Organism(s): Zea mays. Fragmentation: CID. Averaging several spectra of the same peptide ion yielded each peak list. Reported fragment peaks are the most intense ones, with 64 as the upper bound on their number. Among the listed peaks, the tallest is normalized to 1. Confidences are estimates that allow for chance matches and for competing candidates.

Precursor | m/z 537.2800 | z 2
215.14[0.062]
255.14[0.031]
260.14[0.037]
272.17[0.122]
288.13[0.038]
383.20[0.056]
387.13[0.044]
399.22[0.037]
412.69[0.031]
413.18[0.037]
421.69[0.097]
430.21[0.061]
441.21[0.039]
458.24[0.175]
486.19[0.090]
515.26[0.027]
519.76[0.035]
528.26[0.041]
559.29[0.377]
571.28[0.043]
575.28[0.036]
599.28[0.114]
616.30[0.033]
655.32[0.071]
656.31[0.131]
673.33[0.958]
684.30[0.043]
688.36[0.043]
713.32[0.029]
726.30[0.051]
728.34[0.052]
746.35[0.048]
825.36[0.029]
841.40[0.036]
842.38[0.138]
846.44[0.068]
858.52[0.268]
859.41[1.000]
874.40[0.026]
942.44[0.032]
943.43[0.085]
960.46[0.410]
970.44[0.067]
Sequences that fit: {"LTWNTWPR": "99%"}
Chemical formula: C51H72N14O12
Calculated mass: 1072.5454 Da
Fragment matches: 272.17: y2, 458.24: y3, 559.29: y4, 673.33: y5, 859.41: y6, 430.21: y6++, 960.46: y7, 215.14: b2, 515.26: b4, 616.30: b5, 255.14: y2-NH3, 441.21: y3-NH3, 655.32: y5-H2O, 656.31: y5-NH3, 841.40: y6-H2O, 842.38: y6-NH3, 421.69: y6-NH3++, 942.44: y7-H2O, 943.43: y7-NH3, 383.20: b3-H2O, 599.28: b5-NH3, 528.26: prec-H2O++, 260.14: int(TW-CO), 288.13: int(TW)